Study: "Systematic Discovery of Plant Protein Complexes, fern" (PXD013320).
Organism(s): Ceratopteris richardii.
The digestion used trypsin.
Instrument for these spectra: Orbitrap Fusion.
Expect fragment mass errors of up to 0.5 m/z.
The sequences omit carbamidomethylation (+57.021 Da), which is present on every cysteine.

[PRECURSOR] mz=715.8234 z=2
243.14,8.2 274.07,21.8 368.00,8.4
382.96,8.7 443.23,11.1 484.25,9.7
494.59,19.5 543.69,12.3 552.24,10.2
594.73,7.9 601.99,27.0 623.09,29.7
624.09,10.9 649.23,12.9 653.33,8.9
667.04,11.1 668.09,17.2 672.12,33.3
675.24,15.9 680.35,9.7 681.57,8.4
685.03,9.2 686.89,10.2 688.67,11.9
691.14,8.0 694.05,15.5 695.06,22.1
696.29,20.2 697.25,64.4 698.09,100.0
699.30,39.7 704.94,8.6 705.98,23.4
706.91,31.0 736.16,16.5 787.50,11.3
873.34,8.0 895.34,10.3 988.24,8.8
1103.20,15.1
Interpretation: (ac)-GEVDDHISSSNTK
Chance of being right: 99%
Mods: acetylation on the N-terminus
Calculated monoisotopic mass: 1429.6321 Da
Precursor mass error: +0.1 ppm
Share of listed intensity explained: 26%
Cleavages seen: 6 of 12
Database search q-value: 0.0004
Protein match: VOC domain-containing protein (KP509_10G054300, A0A8T2U178)
Organism: Ceratopteris richardii
Measured neutral mass: 1429.632 Da
Residues the ladder does not order: G1-V3, S9-K13
Peaks accounted for: precursor-H2O++ (706.91), y(6) (623.09), b(6) (695.06), y(9)++ (494.59), y(7) (736.16), y(10) (1103.20), b(4) (443.23), y(6) M+1 (624.09), b(8) (895.34), y(10)++ (552.24), y(9) (988.24), y(8) (873.34)